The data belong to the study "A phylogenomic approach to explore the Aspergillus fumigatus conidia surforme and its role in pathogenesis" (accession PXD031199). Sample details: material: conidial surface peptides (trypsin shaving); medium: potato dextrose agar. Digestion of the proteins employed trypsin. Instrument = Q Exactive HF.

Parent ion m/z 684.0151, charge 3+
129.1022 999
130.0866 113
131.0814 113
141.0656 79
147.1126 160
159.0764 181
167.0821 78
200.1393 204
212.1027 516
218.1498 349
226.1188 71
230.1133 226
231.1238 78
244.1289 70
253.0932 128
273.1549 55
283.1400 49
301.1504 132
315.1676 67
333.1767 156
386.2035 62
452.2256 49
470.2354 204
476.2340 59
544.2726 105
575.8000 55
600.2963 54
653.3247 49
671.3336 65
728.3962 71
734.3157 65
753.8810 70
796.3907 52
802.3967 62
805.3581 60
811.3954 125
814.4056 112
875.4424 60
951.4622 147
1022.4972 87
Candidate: ASAAKDALGDKAHESKHDAK [99%]
Backbone bonds with an ion: 14 of 19
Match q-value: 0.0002
Order not fixed by the main ion series: A1-S2, A7-L8, G9-D10, E14-K16
Peak labels:
ion	m/z
y1	147.1126
y2	218.1498
y3	333.1767
y4	470.2354
y7	814.4056
y8	951.4622
y8(2+)	476.2340
y9	1022.4972
y10(2+)	575.8000
y14(2+)	753.8810
y15(2+)	811.3954
y16(2+)	875.4424
b2	159.0764
b3	230.1133
b4	301.1504
b6	544.2726
b8	728.3962
y1-H2O	129.1022
y1-NH3	130.0866
y2-H2O	200.1393
y3-H2O	315.1676
y4-H2O	452.2256
y7-H2O	796.3907
y15-H2O(2+)	802.3967
b2-H2O	141.0656
b3-H2O	212.1027
b4-H2O	283.1400
a2	131.0814
a4	273.1549
int. KD	244.1289
int. HD	253.0932
int. AAKD	386.2035